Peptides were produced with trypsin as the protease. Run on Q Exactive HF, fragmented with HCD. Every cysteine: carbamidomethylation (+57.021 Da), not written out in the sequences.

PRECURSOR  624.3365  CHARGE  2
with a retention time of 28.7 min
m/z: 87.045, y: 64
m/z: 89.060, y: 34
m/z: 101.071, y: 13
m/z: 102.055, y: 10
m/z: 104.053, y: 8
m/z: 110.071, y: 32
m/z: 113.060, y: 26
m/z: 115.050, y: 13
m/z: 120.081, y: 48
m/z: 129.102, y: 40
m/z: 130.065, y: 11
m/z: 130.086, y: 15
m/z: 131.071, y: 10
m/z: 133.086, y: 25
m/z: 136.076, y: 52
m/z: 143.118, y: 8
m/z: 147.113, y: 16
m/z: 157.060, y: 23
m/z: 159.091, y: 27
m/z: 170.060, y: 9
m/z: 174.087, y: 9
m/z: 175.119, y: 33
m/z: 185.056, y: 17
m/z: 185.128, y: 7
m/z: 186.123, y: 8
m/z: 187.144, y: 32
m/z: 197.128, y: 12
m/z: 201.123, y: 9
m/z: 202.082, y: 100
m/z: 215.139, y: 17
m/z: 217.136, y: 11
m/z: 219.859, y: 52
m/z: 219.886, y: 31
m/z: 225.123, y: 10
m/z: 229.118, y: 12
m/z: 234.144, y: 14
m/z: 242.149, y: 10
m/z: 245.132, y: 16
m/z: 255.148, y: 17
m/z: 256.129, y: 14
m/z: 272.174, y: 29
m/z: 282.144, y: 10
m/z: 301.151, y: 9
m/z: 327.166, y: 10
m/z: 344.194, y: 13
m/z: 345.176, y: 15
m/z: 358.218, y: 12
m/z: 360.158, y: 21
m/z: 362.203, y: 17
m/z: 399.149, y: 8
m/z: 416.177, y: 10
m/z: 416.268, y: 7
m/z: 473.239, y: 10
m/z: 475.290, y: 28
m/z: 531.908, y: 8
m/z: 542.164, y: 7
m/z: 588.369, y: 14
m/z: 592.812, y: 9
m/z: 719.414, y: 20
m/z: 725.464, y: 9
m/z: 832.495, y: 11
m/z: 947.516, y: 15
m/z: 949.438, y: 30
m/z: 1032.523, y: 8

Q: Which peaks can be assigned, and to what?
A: y1 +K (147.113), y2 +S (234.144), y3 +Q (362.203), y4 +L (475.290), y5 +I (588.369), y6 +M (719.414), y7 +I (832.495), y8 +D (947.516), b2 +SN (202.082), b3 +V (301.151), b4 +D (416.177), y1-H2O (129.102), y1-NH3 (130.086), y3-H2O (344.194), y3-NH3 (345.176), b2-NH3 (185.056), b4-NH3 (399.149), a2 (174.087), internal IMI (358.218), internal DIM (360.158), internal DIMI (473.239), Imm-Q (101.071), Imm-M (104.053)

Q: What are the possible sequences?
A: {"SNVDIMILQSK": "high"}

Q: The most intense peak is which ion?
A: Ion b2 is the peak at m/z 202.082: the first 2 residues (SN), charge 1+.

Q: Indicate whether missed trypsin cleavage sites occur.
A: Missed cleavages: none.

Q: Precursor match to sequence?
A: With a calculated m/z of 624.3368, the error comes to -0.5 ppm.

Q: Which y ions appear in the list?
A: y1, y2, y3, y4, y5, y6, y7 and y8.